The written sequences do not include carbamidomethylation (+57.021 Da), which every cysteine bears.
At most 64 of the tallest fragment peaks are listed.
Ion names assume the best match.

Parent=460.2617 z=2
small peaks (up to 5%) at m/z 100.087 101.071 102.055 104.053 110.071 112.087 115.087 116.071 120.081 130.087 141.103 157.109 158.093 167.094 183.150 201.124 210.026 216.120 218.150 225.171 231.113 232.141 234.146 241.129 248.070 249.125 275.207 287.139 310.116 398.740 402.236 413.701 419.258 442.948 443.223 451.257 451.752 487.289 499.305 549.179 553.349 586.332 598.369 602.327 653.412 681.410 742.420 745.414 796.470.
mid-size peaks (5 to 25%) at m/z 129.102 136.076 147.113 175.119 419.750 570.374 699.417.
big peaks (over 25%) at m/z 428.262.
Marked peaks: imm M 104.05 | imm R-NH3 112.09 | y1-H2O 157.11 | y1-NH3 158.09 | y1 175.12 | parent-CH4SO^2+ 428.26 | parent-H2O^2+ 451.26 | parent-NH3^2+ 451.75 | b5 499.31 | a6 570.37 | y6-CH4SO 586.33 | b6 598.37 | y7-CH4SO 699.42 | b7 745.41
Sequence: RLAASVM[Oxidation]R
Assignment confidence: 90%
Chemical formula: C37H70N14O11S | Monoisotopic mass: 918.5069 Da | Mass error: +2.1 ppm | Intensity explained: 58% | Protein's organism: Bombyx mori | Stretches of unproven order: R1-S5

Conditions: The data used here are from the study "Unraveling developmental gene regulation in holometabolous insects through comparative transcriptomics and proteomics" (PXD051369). Sample from Bombyx mori. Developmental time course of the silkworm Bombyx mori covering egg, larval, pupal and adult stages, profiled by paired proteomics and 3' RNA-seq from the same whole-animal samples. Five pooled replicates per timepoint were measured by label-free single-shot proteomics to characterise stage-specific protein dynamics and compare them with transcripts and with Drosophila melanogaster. Recorded for this sample: material: whole animal; time: pupa, day 3 post-pupation; stage: pupa. The digest was prepared with trypsin. Measured on Orbitrap Exploris 480 (HCD).